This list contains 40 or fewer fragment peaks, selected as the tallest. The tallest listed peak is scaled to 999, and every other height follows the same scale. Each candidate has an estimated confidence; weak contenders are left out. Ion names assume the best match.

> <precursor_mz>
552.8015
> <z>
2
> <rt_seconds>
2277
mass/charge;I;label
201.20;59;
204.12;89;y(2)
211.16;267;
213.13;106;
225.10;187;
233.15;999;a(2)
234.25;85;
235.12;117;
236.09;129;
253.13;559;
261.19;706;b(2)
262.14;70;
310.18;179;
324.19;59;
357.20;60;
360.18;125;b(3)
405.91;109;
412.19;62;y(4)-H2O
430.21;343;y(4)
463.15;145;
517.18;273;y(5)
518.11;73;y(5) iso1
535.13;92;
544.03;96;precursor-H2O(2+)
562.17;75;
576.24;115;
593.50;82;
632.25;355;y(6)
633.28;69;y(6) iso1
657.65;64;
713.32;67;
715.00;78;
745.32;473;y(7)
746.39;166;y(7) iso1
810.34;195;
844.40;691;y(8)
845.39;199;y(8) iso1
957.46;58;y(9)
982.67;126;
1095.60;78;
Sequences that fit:
* FLVIDSPEGK (99%)
Modifications: none | Molecular formula: C51H81N11O16 | Theoretical neutral mass: 1103.5863 Da | Intensity explained: 61% | Backbone bonds with an ion: 7 of 9 | From protein: Putative NAD(P)H nitroreductase YdgI (ydgI, P96707) | Position in protein: 52-61 | Taxon: Bacillus subtilis | Observed mass: 1103.588 Da | Order taken from the database: P7-E8, G9-K10

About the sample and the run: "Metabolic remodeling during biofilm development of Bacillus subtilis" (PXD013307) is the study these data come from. The origin of the sample is Bacillus subtilis subsp. subtilis NCIB 3610 = ATCC 6051 = DSM 10. The sample: strain: NCIB 3610; material: pellicle biofilm cells; time: 32 h. Protease used: trypsin. The spectra were recorded with HCD fragmentation. MS2 resolution: low (0.5 m/z tolerance).